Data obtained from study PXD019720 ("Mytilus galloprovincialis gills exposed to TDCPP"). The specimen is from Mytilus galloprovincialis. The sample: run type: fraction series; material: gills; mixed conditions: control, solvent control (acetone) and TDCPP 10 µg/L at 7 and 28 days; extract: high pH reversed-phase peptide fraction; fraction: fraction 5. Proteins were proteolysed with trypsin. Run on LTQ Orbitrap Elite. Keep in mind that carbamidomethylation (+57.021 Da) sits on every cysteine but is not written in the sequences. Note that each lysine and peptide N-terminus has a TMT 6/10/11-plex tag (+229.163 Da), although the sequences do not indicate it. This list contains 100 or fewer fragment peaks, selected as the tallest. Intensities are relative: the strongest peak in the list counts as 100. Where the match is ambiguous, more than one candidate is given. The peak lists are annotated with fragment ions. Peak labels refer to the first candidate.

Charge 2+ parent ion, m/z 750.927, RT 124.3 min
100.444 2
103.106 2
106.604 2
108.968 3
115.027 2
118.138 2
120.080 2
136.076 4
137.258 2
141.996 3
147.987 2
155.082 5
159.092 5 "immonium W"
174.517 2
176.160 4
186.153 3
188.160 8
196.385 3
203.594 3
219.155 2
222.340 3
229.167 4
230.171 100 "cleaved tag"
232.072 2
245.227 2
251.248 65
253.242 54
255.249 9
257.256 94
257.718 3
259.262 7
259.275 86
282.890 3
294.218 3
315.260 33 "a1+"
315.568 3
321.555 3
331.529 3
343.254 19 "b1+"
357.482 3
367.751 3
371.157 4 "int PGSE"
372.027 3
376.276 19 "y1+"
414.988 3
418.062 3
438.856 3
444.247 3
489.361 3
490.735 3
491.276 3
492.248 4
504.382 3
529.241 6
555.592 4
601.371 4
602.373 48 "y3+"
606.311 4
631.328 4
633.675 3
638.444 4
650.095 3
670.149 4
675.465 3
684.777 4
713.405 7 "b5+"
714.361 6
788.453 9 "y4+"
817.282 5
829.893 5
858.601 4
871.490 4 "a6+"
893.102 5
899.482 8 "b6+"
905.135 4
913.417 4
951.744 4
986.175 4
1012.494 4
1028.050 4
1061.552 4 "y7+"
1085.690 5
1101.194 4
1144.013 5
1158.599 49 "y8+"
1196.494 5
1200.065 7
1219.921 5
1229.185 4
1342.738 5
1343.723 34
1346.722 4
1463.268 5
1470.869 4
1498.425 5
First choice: IPGSEWPEK (fairly high)
Modifications: only the fixed ones
Formula: C64[13C]8H111N13[15N]2O19
Explained intensity: 33%
Protein match: Prostaglandin-H2 D-isomerase / glutathione transferase (MGAL_10B019345, A0A8B6GEG5)
Position in protein: 34-42
Protein's organism: Mytilus galloprovincialis
Measured neutral mass: 1499.839 Da
Order taken from the database: G3-E5, P7-E8